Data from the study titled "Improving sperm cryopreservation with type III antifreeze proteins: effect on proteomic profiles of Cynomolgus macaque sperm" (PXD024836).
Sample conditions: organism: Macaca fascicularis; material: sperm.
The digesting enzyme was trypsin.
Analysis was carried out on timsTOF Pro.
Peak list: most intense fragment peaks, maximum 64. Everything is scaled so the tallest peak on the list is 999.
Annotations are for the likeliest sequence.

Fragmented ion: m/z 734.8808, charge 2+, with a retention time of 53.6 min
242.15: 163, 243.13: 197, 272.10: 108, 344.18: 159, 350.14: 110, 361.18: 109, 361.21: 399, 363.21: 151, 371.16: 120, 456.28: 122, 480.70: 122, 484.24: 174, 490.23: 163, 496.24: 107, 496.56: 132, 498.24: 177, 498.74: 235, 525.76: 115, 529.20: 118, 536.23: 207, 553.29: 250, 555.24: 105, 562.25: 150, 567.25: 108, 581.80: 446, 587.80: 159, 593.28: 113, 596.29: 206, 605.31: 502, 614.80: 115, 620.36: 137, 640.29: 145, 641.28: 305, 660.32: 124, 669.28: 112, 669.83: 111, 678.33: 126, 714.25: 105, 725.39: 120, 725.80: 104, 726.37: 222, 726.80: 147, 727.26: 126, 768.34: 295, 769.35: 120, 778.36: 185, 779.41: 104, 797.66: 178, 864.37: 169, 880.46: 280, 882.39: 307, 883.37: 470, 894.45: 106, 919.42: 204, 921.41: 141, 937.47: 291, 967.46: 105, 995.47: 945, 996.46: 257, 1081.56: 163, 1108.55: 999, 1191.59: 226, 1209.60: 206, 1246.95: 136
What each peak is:
- 361.21: y3 +TQL
- 669.28: b6
- 768.34: b7 +V
- 882.39: b8 +N
- 995.47: b9 +L
- 498.24: b9++
- 1108.55: b10 +I
- 1209.60: b11 +T
- 605.31: b11++
- 243.13: y2-NH3
- 344.18: y3-NH3
- 456.28: y4-H2O
- 864.37: b8-H2O
- 1191.59: b11-H2O
- 596.29: b11-H2O++
- 660.32: b12-H2O++
- 641.28: a6
- 726.37: precursor-NH3++
Matches:
1) ESVTDHVNLITQL | 99%
Modifications: none | Elemental formula: C63H105N17O23 | Theoretical neutral mass: 1467.7569 Da | Mass error: -6.7 ppm | Share of listed intensity explained: 43% | Bonds covered: 6 of 12 | Precursor neutral mass: 1467.747 Da